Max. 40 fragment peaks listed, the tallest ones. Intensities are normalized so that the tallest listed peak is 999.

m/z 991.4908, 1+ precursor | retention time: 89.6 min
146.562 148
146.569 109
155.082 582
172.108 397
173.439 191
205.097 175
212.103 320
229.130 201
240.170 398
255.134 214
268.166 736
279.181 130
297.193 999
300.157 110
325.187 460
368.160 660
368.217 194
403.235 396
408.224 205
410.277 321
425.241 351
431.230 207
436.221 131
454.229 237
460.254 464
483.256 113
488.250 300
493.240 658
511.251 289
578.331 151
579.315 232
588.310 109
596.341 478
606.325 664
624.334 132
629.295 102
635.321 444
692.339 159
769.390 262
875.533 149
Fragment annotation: 205.097 -> y1 | 212.103 -> int. GPG | 268.166 -> int. LGP | 300.157 -> b3 | 325.187 -> int. LGPG | 368.160 -> y2 | 431.230 -> int. PGIY | 436.221 -> b5-H2O | 454.229 -> b5 | 483.256 -> a6 | 493.240 -> b6-H2O | 511.251 -> b6 | 596.341 -> a7 | 606.325 -> b7-H2O | 624.334 -> b7 | 635.321 -> y5 | 692.339 -> y6 | 769.390 -> b8-H2O
ID: GELGPGIYW (prob. 0.99)
PTMs: none; Chemical formula: C48H66N10O13; Theoretical neutral mass: 990.4811 Da; Intensity explained: 50%; Bond coverage: 6 of 8; From protein: EF-hand calcium-binding domain-containing protein 7 (EFCAB7, A8K855); Protein positions: 358-366; Observed mass: 990.484 Da; Residues the ladder does not order: G1-L3

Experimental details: The sample was prepared from Homo sapiens. Was there a digestion step? No, the peptides were measured without protease treatment. MS used: Orbitrap Fusion.